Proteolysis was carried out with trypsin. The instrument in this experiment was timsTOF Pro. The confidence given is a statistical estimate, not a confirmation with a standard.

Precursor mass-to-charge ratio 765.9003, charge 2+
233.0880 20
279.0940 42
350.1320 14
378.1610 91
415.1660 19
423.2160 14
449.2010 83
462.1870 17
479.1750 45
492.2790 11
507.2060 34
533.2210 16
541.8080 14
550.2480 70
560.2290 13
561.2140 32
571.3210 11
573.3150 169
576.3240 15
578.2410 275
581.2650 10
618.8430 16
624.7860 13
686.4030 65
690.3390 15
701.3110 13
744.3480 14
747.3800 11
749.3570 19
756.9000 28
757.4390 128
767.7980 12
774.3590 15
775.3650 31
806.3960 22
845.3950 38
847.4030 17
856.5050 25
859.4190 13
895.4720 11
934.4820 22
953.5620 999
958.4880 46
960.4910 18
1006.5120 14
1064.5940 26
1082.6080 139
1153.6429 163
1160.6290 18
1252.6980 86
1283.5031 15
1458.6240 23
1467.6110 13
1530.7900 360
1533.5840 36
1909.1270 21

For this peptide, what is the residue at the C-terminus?
K, lysine.

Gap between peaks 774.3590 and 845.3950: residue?
Peak-to-peak difference 71.0360; matches alanine (A), residue mass 71.0371.

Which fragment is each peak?
  573.3150 y5
  686.4030 y6 +L
  757.4390 y7 +A
  856.5050 y8 +V
  953.5620 y9 +P
  1082.6080 y10 +E
  541.8080 y10²⁺
  1153.6429 y11 +A
  1252.6980 y12 +V
  279.0940 b2 +YD
  378.1610 b3 +V
  449.2010 b4 +A
  578.2410 b5 +E
  774.3590 b7 +PV
  845.3950 b8 +A
  958.4880 b9 +L
  1064.5940 y10-H2O
  560.2290 b5-H2O
  550.2480 a5
  756.9000 prec-H2O²⁺
  1530.7900 prec

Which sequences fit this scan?
YDVAEPVALPELSK [0.99]

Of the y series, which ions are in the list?
y5, y6, y7, y8, y9, y10, y11 and y12.

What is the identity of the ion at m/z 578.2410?
m/z 578.2410, ion b5, the first 5 residues (YDVAE), charge 1+.

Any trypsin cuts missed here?
Zero missed sites.